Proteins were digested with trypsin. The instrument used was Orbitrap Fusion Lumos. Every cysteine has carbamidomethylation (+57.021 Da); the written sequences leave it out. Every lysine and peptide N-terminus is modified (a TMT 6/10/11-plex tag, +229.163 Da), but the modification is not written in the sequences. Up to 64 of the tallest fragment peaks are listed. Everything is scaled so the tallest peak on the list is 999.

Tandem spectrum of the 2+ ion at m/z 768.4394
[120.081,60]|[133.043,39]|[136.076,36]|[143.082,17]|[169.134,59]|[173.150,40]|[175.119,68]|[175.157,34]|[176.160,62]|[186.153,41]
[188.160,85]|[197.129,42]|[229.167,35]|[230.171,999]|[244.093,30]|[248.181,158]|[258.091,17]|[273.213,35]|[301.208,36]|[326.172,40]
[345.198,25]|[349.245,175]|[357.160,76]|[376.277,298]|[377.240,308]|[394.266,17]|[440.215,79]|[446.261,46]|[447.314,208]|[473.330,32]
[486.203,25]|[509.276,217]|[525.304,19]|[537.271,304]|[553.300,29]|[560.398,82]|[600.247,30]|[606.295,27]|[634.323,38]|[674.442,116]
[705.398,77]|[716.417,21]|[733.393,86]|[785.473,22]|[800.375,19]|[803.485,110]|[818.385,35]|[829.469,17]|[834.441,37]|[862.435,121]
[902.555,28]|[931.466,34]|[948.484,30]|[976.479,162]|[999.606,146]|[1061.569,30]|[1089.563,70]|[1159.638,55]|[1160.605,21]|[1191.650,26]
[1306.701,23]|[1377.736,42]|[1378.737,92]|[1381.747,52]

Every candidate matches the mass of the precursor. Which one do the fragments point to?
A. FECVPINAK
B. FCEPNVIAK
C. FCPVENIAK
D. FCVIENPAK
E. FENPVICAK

C; FCPVENIAK. How many b and y ions does each candidate match? 8 for A, 10 for B, 16 for C, 8 for D and 6 for E.

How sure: confident, 99%
Peak assignments:
230.171: whole tag
377.240: b1
537.271: b2
376.277: y1
509.276: a2
447.314: y2
349.245: a1
976.479: b6
999.606: y7
862.435: b5
674.442: y4
803.485: y5
733.393: b4
560.398: y3
440.215: internal PVEN
705.398: a4
357.160: internal CPV
1089.563: b7
120.081: imm. F
169.134: internal PV-CO
1159.638: y8
197.129: internal PV
326.172: internal PVE
133.043: imm. C(cam)
634.323: b3
834.441: a5
1061.569: a7
948.484: a6
244.093: internal EN
553.300: internal PVENI
902.555: y6
486.203: internal CPVE
785.473: y5-H2O
1160.605: b8
258.091: internal CP